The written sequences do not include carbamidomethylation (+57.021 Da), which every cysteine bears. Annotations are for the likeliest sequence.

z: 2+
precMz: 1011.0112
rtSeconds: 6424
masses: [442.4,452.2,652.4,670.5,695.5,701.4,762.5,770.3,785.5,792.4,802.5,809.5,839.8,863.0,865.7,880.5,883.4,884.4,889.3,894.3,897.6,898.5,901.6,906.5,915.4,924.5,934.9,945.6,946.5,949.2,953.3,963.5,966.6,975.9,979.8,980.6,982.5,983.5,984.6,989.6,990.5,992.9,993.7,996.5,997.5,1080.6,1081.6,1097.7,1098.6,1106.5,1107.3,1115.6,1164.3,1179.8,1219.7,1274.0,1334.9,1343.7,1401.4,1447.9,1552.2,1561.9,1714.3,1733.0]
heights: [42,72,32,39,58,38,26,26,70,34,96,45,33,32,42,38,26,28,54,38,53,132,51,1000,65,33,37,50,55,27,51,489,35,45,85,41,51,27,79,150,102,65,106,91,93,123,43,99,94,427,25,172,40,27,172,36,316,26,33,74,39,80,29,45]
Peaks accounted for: y8 = 906.5; y10 = 1106.5; y12 = 1334.9; b10 = 1115.6; y11 = 1219.7; y9-H2O = 989.6; b8-NH3 = 898.5; y9-H2O+i = 990.5; b10-H2O = 1097.7; b7 = 802.5; b9-NH3 = 997.5; b9-H2O = 996.5; y14 = 1561.9; y13 = 1447.9; y3 = 452.2; b7-NH3 = 785.5; b8 = 915.4; y6 = 695.5; b8-H2O = 897.6; y17^2 = 945.6; b16 = 1733.0; y7 = 809.5; b4-H2O = 442.4; b6-NH3 = 670.5; y7-NH3 = 792.4; y10+i = 1107.3
Call: MNTLNLDIVTPNGSVYNR 99%
Chemical formula: C86H141N25O29S
Calculated monoisotopic mass: 2020.0048 Da
Precursor error: +1.5 ppm
Bonds covered: 11 of 17
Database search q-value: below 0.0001
Protein: ATP synthase epsilon chain (atpC, A6QIU6)
Protein's organism: Staphylococcus aureus
Order not fixed by the main ion series: N2-L4, V9-T10, G13-V15, N17-R18

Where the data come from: The sample was sourced from Staphylococcus aureus subsp. aureus str. Newman. Cleaved with trypsin. Fragmentation technique: CID. MS2 resolution: low (0.5 m/z tolerance).